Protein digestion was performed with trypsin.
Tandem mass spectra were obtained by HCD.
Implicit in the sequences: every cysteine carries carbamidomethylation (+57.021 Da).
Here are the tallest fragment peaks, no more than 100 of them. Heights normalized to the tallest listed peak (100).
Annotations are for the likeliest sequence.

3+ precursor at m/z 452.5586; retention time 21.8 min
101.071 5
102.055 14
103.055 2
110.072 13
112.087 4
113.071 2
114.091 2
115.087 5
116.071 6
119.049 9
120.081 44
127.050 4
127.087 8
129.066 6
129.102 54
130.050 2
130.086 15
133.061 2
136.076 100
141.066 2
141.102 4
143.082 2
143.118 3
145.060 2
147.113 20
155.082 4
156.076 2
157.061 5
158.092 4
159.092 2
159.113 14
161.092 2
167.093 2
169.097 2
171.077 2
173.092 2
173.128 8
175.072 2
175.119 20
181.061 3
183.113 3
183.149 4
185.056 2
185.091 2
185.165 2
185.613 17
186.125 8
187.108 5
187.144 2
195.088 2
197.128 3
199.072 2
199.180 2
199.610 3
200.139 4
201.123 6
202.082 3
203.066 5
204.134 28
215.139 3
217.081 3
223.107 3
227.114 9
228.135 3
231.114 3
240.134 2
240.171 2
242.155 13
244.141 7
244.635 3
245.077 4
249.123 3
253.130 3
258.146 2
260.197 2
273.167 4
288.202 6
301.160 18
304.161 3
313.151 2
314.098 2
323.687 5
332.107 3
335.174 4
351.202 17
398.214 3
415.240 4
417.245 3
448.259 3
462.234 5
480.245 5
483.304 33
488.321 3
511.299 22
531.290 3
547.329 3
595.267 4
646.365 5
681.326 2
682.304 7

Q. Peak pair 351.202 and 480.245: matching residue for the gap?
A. Peak-to-peak difference 129.043; matches glutamate (E), residue mass 129.043.

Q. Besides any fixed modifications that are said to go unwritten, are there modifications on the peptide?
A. Yes, it has deamidation on N8.

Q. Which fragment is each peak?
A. 147.11 is y(1), 204.13 is y(2), 351.20 is y(3), 480.25 is y(4), 595.27 is y(5), 682.30 is y(6), 244.14 is b(2), 301.16 is b(3), 398.21 is b(4), 199.61 is b(4)++, 511.30 is b(5), 129.10 is y(1)-H2O, 130.09 is y(1)-NH3, 186.13 is y(2)-H2O, 187.11 is y(2)-NH3, 462.23 is y(4)-H2O, 227.11 is b(2)-NH3, 273.17 is a(3), 483.30 is a(5), 127.09 is internal GP-CO, 155.08 is internal GP, 175.07 is internal SN[Deamidated]-CO, 185.06 is internal SN[Deamidated]-H2O, 203.07 is internal SN[Deamidated], 217.08 is internal N[Deamidated]E-CO, 245.08 is internal N[Deamidated]E, 314.10 is internal SN[Deamidated]E-H2O, 332.11 is internal SN[Deamidated]E, 102.06 is immonium E, 112.09 is immonium R-NH3, 120.08 is immonium F, 136.08 is immonium Y

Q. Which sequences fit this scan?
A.
* SRGPIYSN[Deamidated]EFGK, near certain